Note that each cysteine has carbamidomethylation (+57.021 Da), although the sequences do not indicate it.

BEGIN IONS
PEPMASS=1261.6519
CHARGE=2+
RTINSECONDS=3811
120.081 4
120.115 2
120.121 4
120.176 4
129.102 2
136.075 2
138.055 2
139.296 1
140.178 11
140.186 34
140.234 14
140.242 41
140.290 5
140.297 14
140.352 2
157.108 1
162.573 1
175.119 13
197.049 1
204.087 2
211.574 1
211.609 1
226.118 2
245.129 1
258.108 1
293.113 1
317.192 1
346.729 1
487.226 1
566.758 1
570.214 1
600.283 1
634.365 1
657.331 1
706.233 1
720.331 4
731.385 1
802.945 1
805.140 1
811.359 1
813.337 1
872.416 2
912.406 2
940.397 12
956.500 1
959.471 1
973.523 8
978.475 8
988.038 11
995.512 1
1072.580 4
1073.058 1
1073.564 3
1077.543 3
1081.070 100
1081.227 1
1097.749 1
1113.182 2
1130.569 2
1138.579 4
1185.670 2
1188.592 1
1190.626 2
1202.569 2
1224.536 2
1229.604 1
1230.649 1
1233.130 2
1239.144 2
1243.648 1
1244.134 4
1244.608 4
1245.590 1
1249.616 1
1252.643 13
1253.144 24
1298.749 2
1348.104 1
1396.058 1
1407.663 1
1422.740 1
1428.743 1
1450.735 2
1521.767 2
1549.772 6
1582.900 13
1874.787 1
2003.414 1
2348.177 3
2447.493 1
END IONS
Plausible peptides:
#1 VFDGELQEGQVLIVPQNFAVAAR with a sodium ion in place of a proton (+21.982 Da); the site is not settled, 90%
Taxon: Glycine max
Precursor neutral mass: 2521.289 Da
Identified fragments:
| m/z | ion |
|---|---|
| 120.081 | imm F |
| 157.108 | y1-18 |
| 175.119 | y1 |
| 317.192 | y3 |
| 487.226 | PQNF internal |
| 570.214 | b5 |
| 634.365 | y6 |
| 657.331 | PQNFAV internal |
| 731.385 | y7-17 |
| 811.359 | b7 |
| 912.406 | a8 |
| 940.397 | b8 |
| 956.500 | y9-17 |
| 973.523 | y9 |
| 1072.580 | y10 |
| 1138.579 | y21^2 |
| 1185.670 | y11 |
| 1224.536 | b11 |
| 1252.643 | parent-18^2 |
| 1253.144 | parent-17^2 |
| 1298.749 | y12 |
| 1549.772 | b14 |
| 1582.900 | y15 |
| 2348.177 | b22 |

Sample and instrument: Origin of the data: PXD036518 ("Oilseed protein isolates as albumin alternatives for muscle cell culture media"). The sample was digested using trypsin. Measured on Orbitrap Exploris 480 (HCD).